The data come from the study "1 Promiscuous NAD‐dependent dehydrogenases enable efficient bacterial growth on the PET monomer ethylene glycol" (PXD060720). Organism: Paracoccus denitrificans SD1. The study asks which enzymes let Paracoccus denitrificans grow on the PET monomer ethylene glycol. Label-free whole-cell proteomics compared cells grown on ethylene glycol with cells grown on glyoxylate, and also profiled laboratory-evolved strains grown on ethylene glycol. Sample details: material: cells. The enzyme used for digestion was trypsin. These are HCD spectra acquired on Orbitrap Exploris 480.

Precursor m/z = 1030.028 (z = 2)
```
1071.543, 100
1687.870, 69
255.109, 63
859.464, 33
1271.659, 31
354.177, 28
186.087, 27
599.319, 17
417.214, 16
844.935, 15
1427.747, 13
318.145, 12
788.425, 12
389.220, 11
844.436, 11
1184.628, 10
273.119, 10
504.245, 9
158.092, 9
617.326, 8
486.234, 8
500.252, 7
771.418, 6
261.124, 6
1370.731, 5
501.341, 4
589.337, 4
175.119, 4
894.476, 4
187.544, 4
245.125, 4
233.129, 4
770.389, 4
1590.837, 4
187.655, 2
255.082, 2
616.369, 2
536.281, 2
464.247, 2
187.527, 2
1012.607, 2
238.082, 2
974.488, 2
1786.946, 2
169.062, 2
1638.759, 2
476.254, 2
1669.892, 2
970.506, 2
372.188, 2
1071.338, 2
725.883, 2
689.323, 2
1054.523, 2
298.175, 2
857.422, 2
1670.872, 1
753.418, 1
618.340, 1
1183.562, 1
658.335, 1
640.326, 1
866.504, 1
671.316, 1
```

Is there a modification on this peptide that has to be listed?
Modifications to report: none.

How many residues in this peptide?
A total of 20 residues.

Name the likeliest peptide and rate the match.
NASVPYGVSIPDAPNLSTTR (confident)

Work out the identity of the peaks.
158.09,a2
169.06,b2-NH3
175.12,y1
186.09,b2
233.13,int(PY-CO)
245.13,a3
255.11,b3-H2O
261.12,int(PY)
273.12,b3
298.18,int(SIP)
318.15,int(PYG)
354.18,b4-H2O
372.19,b4
417.21,int(VPYG)
464.25,y4
504.25,int(PYGVS)
536.28,y10++
617.33,int(PYGVSI)
671.32,b7-H2O
689.32,b7
770.39,b8-H2O
788.43,y7
844.44,y16++
844.94,y16++ isotope
857.42,b9-H2O
859.46,y8
970.51,b10-H2O
974.49,y9
1054.52,y10-NH3
1071.54,y10
1183.56,b12-NH3
1184.63,y11
1271.66,y12
1370.73,y13
1427.75,y14
1687.87,y16
1786.95,y17

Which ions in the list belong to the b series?
b2, b3, b4 and b7.

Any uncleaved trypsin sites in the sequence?
No site was missed.